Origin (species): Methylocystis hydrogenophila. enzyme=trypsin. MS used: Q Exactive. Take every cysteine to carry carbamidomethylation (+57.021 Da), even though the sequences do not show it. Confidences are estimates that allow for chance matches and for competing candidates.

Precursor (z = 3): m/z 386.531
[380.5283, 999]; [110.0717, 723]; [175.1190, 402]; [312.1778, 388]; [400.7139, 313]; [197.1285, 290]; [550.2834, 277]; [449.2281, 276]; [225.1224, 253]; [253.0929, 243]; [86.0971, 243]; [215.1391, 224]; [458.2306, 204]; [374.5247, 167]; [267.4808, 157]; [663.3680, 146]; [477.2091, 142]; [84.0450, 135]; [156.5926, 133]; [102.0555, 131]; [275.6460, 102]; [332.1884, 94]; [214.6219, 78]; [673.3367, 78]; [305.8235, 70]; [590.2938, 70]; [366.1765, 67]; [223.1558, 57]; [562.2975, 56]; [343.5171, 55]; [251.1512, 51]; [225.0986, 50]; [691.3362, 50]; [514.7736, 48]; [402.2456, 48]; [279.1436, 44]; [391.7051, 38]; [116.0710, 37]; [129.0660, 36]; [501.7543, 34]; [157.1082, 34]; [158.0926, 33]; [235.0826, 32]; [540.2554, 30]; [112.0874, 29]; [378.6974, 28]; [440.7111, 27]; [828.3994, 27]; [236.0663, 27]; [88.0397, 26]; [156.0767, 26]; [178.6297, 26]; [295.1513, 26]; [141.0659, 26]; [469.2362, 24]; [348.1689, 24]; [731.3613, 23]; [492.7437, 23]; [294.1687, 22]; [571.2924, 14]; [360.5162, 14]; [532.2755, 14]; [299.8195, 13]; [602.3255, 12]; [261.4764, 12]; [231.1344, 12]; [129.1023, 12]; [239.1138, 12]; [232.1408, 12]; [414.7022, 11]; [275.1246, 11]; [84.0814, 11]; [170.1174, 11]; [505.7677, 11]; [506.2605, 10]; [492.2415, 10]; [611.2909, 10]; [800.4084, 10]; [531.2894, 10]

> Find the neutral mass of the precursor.
Taking the proton mass 1.00728 off the m/z and then multiplying by 3 gives 1156.571 Da.

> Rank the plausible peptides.
ELDHITHHR (near certain, 99%)

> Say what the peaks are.
84.0450: imm(E-H2O); 86.0971: imm(L/I); 88.0397: imm(D); 102.0555: a1; 110.0717: imm(H); 112.0874: imm(R-NH3); 156.5926: y2 2+; 157.1082: y1-H2O; 158.0926: y1-NH3; 175.1190: y1; 215.1391: a2; 223.1558: int HI-CO; 225.0986: int DH-CO; 225.1224: y3 2+; 239.1138: int TH; 251.1512: int HI; 253.0929: int DH; 267.4808: y6 3+; 275.1246: int HH; 275.6460: y4 2+; 294.1687: y2-H2O; 295.1513: y2-NH3; 305.8235: y7 3+; 312.1778: y2; 332.1884: y5 2+; 343.5171: y8 3+; 366.1765: int LDH; 380.5283: prec-H2O 3+; 400.7139: y6 2+; 414.7022: b7-H2O 2+; 458.2306: y7 2+; 477.2091: b4-H2O; 492.2415: b8 2+; 505.7677: y8-H2O 2+; 506.2605: y8-NH3 2+; 514.7736: y8 2+; 532.2755: y4-H2O; 550.2834: y4; 590.2938: b5-H2O; 663.3680: y5; 691.3362: b6-H2O; 828.3994: b7-H2O